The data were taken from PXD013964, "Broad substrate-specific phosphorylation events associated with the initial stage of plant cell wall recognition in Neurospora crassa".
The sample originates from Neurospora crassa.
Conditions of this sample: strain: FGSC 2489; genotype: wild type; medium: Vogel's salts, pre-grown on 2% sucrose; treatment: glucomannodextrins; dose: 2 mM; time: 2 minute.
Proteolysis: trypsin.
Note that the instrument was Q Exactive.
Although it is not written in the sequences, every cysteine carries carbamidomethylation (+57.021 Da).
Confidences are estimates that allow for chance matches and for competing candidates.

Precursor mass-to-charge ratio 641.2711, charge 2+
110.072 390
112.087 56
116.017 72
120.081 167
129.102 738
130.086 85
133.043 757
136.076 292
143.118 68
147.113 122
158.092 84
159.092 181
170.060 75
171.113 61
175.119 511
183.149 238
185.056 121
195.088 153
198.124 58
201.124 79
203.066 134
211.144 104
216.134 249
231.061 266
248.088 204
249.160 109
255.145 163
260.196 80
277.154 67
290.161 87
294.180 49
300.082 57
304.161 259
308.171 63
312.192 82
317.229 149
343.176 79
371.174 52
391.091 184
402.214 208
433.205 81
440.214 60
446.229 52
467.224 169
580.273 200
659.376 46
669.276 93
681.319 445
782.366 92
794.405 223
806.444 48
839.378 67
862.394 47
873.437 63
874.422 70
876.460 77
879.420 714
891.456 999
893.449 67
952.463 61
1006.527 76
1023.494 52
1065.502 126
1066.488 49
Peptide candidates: {"DDCPLTFEER": "99%"}
Calculated mass: 1280.5343 Da
Precursor error: -5.2 ppm
Explained intensity: 43%
Neutral mass: 1280.528 Da
Residues whose order the peaks leave open: none
Assignments: imm(R-NH3) 112.087 | imm(F) 120.081 | imm(C(cam)) 133.043 | y(1)-NH3 158.092 | y(1) 175.119 | a(2) 203.066 | b(2) 231.061 | internal PLT-H2O 294.180 | y(2) 304.161 | internal PLT 312.192 | internal CPL 371.174 | b(3) 391.091 | y(3) 433.205 | y(7)^2 446.229 | y(4) 580.273 | y(5) 681.319 | y(6) 794.405 | y(7)-NH3 874.422 | y(7) 891.456